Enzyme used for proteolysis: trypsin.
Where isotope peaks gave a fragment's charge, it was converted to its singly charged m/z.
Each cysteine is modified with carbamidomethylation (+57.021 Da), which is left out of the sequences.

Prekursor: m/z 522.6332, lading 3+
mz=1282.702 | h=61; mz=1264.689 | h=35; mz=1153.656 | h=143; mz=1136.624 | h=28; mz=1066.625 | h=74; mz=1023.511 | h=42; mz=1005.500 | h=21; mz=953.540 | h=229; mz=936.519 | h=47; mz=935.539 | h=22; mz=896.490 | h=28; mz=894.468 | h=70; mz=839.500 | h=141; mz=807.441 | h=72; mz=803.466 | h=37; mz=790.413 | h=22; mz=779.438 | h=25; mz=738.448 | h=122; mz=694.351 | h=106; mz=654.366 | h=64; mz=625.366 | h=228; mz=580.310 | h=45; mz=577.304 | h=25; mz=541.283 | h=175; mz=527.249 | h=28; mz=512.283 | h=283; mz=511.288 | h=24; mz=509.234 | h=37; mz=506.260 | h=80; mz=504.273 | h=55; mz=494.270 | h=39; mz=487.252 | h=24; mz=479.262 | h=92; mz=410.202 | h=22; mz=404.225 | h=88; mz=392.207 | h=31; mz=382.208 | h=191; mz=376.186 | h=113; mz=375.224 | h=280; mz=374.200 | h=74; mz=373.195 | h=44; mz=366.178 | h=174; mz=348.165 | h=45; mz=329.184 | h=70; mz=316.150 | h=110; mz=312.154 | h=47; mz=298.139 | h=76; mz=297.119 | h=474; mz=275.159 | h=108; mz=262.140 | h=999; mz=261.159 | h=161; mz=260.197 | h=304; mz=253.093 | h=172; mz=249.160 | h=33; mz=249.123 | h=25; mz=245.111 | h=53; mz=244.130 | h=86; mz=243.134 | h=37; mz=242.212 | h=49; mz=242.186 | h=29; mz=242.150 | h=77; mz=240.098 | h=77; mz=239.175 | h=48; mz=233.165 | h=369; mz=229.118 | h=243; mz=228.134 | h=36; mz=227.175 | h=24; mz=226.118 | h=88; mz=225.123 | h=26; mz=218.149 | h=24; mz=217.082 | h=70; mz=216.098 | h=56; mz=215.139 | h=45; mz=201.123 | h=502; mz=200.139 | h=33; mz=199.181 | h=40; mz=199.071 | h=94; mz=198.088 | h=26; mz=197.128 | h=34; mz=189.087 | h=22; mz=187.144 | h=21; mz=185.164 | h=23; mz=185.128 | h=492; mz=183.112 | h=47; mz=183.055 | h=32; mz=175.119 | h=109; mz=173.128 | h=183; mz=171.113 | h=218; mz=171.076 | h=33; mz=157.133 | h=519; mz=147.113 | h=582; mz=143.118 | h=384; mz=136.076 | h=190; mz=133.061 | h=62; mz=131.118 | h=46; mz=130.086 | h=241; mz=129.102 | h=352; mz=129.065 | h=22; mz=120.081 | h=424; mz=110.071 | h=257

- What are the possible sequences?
  IAVESLNTLLHDIK
How sure: confident
Runners-up: none close

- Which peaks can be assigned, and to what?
  147.113 (y1); 260.197 (y2); 375.224 (y3); 512.283 (y4); 625.366 (y5); 738.448 (y6); 839.500 (y7); 953.540 (y8); 1066.625 (y9); 1153.656 (y10); 1282.702 (y11); 185.128 (b2); 129.102 (y1-H2O); 130.086 (y1-NH3); 242.186 (y2-H2O); 494.270 (y4-H2O); 935.539 (y8-H2O); 936.519 (y8-NH3); 1136.624 (y10-NH3); 1264.689 (y11-H2O); 157.133 (a2); 298.139 (internal VES-H2O); 316.150 (internal VES); 329.184 (internal LNT); 366.178 (internal LHD); 479.262 (internal LLHD); 110.071 (imm. H)